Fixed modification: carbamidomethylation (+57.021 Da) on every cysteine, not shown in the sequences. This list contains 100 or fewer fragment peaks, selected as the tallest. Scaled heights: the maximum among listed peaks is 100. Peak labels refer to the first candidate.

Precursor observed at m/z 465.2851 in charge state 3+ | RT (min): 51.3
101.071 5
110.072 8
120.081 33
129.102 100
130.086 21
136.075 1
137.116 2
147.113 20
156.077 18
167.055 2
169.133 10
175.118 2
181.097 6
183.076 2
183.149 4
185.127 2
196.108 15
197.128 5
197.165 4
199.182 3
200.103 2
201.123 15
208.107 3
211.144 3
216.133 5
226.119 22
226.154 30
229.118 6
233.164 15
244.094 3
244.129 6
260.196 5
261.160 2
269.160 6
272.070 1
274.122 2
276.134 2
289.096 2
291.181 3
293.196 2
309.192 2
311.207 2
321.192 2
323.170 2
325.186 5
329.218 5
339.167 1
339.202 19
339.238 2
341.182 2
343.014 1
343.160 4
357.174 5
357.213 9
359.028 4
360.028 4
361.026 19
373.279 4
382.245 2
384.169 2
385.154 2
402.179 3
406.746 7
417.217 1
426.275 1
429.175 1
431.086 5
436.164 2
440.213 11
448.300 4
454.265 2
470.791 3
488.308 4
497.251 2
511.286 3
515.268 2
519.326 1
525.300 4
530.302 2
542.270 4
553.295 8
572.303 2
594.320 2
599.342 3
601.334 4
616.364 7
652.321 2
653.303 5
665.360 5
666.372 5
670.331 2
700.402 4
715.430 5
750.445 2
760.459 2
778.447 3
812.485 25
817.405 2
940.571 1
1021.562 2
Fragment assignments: y1 +K 147.113; y2 +I 260.196; y3 +L 373.279; y4 +D 488.308; y5 +Q 616.364; y6 +V 715.430; y7 +P 812.485; y7^2+ 406.746; y8 +K 940.571; y8^2+ 470.791; y9^2+ +P 519.326; b2 +[Formyl]-SK 244.129; b3 +L 357.213; b4 +P 454.265; b9 1021.562; b9^2+ 511.286; y1-H2O 129.102; y1-NH3 130.086; y5-NH3 599.342; b2-H2O 226.119; b3-H2O 339.202; b7-H2O 760.459; a2 216.133; a3 329.218; internal PVQ 325.186; internal KLP 339.238; internal VQD 343.160; internal QDL 357.174; internal PVQD 440.213; internal PVQDL 553.295; internal PKPVQD 665.360; Imm-Q 101.071
Likeliest peptide: [Formyl]-SKLPKPVQDLIK
How sure: 45%
Alternative assignments: S[Formyl]KLPKPVQDLIK 35%; SK[Formyl]LPKPVQDLIK 5%
From protein: Poly [ADP-ribose] polymerase 1 (PARP1, P09874); Position in protein: 663-674; Measured neutral mass: 1392.833 Da

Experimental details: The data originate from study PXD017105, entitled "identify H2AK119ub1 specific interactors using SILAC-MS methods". Sample origin: Homo sapiens. Recorded for this sample: strain: HEK293T; material: nuclear extract pull-down; extract: mononucleosome pull-down, in-gel digest; bait: H2AK119ub1 mononucleosome and unmodified H2A mononucleosome mixed. The protease here was trypsin. Fragmentation was carried out by HCD, with Q Exactive as the instrument.